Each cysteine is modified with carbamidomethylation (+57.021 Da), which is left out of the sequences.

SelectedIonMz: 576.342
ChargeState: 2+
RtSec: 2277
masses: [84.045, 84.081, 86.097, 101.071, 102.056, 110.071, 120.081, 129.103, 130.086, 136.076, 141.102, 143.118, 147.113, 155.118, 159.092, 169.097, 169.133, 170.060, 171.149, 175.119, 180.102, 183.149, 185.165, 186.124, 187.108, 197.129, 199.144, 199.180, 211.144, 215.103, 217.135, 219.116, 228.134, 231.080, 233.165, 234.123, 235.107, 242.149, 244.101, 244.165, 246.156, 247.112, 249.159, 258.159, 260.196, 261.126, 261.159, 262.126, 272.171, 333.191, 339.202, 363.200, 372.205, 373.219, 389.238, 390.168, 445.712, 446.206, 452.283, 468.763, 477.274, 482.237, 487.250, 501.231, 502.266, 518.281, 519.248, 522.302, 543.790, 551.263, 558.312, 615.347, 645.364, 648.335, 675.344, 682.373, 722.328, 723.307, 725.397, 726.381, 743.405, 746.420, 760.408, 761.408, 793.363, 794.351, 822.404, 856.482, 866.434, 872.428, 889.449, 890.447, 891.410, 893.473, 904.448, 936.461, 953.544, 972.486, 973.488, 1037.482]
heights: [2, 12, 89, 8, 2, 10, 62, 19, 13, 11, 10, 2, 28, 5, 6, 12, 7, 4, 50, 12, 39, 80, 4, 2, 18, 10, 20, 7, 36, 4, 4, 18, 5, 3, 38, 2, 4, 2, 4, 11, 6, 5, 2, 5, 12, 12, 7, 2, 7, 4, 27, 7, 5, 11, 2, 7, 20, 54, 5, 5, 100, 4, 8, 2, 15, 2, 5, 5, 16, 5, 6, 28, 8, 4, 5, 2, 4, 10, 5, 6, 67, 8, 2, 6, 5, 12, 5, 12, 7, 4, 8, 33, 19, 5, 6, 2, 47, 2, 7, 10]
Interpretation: VVPIQIETPR
Est. probability: 99%
PTMs: none
Molecular formula: C52H90N14O15
Calculated mass: 1150.6710 Da
Backbone bonds with an ion: 8 of 9
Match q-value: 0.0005
From protein: Uncharacterized protein (PSYICH_LOCUS10658, A0A9P0GFW2)
Protein positions: 472-481
Organism: Psylliodes chrysocephalus
Peak identities: 175.12: y1+, 272.17: y2+, 373.22: y3+, 502.27: y4+, 615.35: y5+, 743.41: y6+, 372.21: y6++, 856.48: y7+, 953.54: y8+, 477.27: y8++, 199.14: b2+, 725.40: y6-H2O+, 726.38: y6-NH3+, 363.20: y6-H2O++, 468.76: y8-NH3++, 171.15: a2+, 339.20: PIQ internal, 682.37: PIQIET internal, 84.05: immonium E-H2O, 86.10: immonium L/I, 101.07: immonium Q, 102.06: immonium E
Probably mixed in: IM[Oxidation]ELEEELK (2+, m/z 575.29): 147.11: y1+, 260.20: y2+, 261.13: b2+, 389.24: y3+, 390.17: b3+, 518.28: y4+, 760.41: y6+, 889.45: y7+

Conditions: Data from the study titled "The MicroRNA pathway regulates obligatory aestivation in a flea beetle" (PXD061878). Species: Psylliodes chrysocephalus. Conditions of this sample: material: whole body, adult females (pool of 4). Protein digestion was performed with trypsin. Acquisition details: instrument Q Exactive, fragmentation HCD.